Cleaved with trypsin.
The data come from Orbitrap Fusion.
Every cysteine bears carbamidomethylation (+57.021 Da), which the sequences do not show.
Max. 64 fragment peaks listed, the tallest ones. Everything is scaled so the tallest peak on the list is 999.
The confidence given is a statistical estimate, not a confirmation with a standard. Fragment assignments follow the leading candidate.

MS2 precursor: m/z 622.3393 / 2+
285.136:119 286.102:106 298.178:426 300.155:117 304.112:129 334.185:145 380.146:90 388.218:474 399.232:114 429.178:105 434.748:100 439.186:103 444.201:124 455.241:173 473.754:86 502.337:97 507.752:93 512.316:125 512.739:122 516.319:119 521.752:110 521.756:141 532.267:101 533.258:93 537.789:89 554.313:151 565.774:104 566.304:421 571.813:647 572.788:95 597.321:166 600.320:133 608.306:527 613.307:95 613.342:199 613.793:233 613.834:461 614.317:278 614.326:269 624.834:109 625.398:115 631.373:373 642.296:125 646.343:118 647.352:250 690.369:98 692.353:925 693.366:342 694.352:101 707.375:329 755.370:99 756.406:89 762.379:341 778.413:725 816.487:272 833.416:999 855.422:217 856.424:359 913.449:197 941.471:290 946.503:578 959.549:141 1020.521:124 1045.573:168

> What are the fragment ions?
[(298.18, "b3"), (300.16, "int LAD"), (388.22, "y4"), (473.75, "y9^2"), (516.32, "y5"), (571.81, "y11^2"), (597.32, "b6"), (647.35, "y6"), (762.38, "y7"), (833.42, "y8"), (946.50, "y9"), (1045.57, "y10")]

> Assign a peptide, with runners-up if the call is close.
TPVLADMKPSGK (confidence 99%)

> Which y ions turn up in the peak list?
y4, y5, y6, y7, y8, y9, y10 and y11.

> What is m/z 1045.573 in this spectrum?
m/z 1045.573: y10, the last 10 residues (VLADMKPSGK), charge 1+.

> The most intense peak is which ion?
m/z 833.416 is due to y8, that is, the last 8 residues (ADMKPSGK), charge 1+.

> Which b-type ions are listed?
b3 and b6.